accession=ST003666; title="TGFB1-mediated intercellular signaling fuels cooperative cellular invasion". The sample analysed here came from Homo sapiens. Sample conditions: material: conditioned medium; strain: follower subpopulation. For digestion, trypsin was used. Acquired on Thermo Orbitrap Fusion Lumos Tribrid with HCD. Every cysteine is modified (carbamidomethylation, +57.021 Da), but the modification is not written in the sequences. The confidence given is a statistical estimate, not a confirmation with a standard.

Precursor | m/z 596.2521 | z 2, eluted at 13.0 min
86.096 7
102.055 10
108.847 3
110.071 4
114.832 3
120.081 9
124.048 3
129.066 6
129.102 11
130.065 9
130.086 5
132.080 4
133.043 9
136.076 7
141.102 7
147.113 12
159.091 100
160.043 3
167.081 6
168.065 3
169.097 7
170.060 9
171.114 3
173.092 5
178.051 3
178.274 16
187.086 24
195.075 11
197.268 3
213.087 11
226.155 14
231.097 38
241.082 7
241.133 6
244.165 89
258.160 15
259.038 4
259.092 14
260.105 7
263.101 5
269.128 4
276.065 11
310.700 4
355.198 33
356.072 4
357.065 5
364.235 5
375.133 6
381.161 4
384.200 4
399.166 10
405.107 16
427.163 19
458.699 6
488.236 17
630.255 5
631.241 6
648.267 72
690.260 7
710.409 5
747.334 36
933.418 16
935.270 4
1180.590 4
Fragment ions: 147.113 is y1 +K, 244.165 is y2 +P, 488.236 is y4 +DE, 648.267 is y5 +C, 747.334 is y6 +V, 933.418 is y7 +W, 259.092 is b2 +EE, 129.102 is y1-H2O, 130.086 is y1-NH3, 226.155 is y2-H2O, 355.198 is y3-H2O, 630.255 is y5-H2O, 631.241 is y5-NH3, 458.699 is y7-NH3^2, 241.082 is b2-H2O, 427.163 is b3-H2O, 102.055 is a1, 231.097 is a2, 260.105 is VC internal, 276.065 is CD internal, 375.133 is VCD internal, 405.107 is CDE internal, 133.043 is imm(C(cam)), 159.091 is imm(W)
Assignment: EEWVCDEPK, secure
Mods: only the fixed ones
Elemental formula: C51H74N12O19S
Calculated monoisotopic mass: 1190.4914 Da
Mass error: -1.5 ppm
Bonds covered: 6 of 8
Observed mass: 1190.490 Da